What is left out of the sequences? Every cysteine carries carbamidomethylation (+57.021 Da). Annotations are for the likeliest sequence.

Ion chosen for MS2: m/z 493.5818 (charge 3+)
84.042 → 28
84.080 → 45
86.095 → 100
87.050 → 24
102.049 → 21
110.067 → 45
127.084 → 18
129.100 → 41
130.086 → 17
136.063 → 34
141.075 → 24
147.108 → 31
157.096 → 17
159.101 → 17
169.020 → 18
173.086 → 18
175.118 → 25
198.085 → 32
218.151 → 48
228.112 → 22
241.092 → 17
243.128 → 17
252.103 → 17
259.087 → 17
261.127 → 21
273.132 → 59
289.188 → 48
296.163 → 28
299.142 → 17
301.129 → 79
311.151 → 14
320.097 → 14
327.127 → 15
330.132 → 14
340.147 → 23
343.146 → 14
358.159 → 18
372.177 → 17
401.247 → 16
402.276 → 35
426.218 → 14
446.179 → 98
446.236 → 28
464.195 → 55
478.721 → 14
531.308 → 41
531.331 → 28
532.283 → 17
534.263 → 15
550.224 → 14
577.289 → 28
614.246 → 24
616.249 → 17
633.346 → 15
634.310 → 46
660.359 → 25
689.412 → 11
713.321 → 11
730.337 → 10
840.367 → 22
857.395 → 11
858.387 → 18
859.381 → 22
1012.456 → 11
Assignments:
y2 218.15
y3 289.19
y4 402.28
y5 531.31
y6 660.36
b2 301.13
b3 464.20
b5 634.31
y1-NH3 130.09
b3-H2O 446.18
b6-H2O 730.34
a2 273.13
int(AEE) 330.13
int(EEI) 372.18
imm(K-NH3) 84.08
imm(L/I) 86.10
Top candidate: HYYLGNAEEIAAK
Certainty: 99%
Formula: C67H99N17O21 | Theoretical neutral mass: 1477.7201 Da | From protein: 2,3-bisphosphoglycerate-dependent phosphoglycerate mutase (gpmA, A6T6I3) | Location: 227-239 | Protein's organism: Klebsiella pneumoniae | Neutral mass: 1477.724 Da

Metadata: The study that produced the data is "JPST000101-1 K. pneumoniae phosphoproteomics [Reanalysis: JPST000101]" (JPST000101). Source species: Klebsiella pneumoniae. Experimental condition: extract: phosphopeptide enrichment. The proteins had been digested by trypsin. MS/MS acquired on TripleTOF 5600.